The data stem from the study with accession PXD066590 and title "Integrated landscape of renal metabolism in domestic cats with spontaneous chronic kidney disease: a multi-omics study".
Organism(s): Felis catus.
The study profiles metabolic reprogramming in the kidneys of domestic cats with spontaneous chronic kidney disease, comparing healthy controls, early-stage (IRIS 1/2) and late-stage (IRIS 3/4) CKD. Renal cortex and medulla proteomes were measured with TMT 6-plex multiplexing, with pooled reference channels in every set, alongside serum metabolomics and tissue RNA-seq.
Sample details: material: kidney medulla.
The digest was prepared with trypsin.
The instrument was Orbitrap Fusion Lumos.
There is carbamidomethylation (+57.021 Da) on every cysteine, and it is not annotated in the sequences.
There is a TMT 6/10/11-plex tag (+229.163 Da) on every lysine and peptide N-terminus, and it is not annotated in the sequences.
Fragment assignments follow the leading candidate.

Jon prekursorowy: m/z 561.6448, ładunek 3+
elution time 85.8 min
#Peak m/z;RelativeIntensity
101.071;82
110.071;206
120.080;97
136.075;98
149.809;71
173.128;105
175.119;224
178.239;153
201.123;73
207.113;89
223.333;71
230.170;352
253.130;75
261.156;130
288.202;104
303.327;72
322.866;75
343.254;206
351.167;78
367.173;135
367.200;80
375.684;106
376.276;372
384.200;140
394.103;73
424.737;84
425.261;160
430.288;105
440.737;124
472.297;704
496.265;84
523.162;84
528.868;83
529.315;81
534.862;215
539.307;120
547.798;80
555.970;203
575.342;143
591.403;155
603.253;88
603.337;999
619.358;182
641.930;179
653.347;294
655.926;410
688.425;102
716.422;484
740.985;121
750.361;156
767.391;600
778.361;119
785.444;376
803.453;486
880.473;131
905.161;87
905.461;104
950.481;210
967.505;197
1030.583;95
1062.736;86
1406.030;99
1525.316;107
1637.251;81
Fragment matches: 110.071 is H immonium, 173.128 is internal LS-CO, 175.119 is y1, 201.123 is internal LS, 230.170 is intact tag, 288.202 is y2, 343.254 is b1, 375.684 is y6-NH3++, 384.200 is y6++, 425.261 is y3, 440.737 is y7++, 472.297 is b2, 539.307 is y4, 555.970 is parent-NH3+++, 575.342 is a3, 603.337 is b3, 653.347 is y5, 688.425 is a4, 716.422 is b4, 750.361 is y6-NH3, 767.391 is y6, 785.444 is b5-H2O, 803.453 is b5, 880.473 is y7, 950.481 is y8-NH3, 967.505 is y8, 1030.583 is b7
Rank 1: LEMLSLNNNHLR
Estimated confidence: very high
Modified residues: only the fixed ones | Molecular formula: C69[13C]4H124N21[15N]O21S | Error: -0.6 ppm | Matched intensity: 62% | Backbone bonds with an ion: 11 of 11 | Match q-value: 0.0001 | Source protein: Leucine rich repeat containing 57 (LRRC57, A0ABI7XS16) | Protein's organism: Felis catus | Neutral mass: 1681.913 Da | Order taken from the database: none